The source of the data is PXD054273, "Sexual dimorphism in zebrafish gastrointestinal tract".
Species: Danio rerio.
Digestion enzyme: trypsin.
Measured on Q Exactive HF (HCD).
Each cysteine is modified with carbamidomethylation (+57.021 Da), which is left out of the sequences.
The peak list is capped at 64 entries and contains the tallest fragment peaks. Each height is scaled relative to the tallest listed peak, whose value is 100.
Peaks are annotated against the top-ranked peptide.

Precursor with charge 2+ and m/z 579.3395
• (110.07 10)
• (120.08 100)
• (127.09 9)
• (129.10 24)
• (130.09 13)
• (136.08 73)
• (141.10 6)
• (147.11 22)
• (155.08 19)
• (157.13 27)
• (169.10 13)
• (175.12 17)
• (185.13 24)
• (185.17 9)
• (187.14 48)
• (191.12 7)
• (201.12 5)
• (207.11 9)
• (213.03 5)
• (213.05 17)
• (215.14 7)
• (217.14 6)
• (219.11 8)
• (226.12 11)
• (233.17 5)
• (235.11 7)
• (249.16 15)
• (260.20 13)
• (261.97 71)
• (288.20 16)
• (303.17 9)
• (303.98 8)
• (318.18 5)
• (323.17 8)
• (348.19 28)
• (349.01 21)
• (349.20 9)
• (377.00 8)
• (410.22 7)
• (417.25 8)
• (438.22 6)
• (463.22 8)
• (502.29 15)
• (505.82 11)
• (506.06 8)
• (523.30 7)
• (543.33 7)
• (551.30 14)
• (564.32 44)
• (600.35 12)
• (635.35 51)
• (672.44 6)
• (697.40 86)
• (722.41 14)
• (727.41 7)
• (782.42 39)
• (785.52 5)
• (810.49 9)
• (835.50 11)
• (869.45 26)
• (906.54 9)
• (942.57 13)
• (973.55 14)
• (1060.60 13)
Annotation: 147.11 -> y1 +K, 260.20 -> y2 +L, 543.33 -> y4 +PW, 600.35 -> y5 +G, 697.40 -> y6 +P, 349.20 -> y6(2+), 810.49 -> y7 +L, 973.55 -> y8 +Y, 185.13 -> b2 +AL, 348.19 -> b3 +Y, 129.10 -> y1-H2O, 130.09 -> y1-NH3, 157.13 -> a2, 438.22 -> PGPW internal, 551.30 -> PGPWL internal, 136.08 -> Imm-Y
Assignment: ALYLPGPWLK
Confidence in the match: high, 99%
Other contenders: none
Modified residues: none
Molecular formula: C59H88N12O12
Calculated mass: 1156.6645 Da
Precursor error: -0.0 ppm
Backbone bonds with an ion: 7 of 9
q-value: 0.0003
Protein's organism: Danio rerio
Precursor neutral mass: 1156.664 Da
Order not shown by the fragments: A1-L2, P7-W8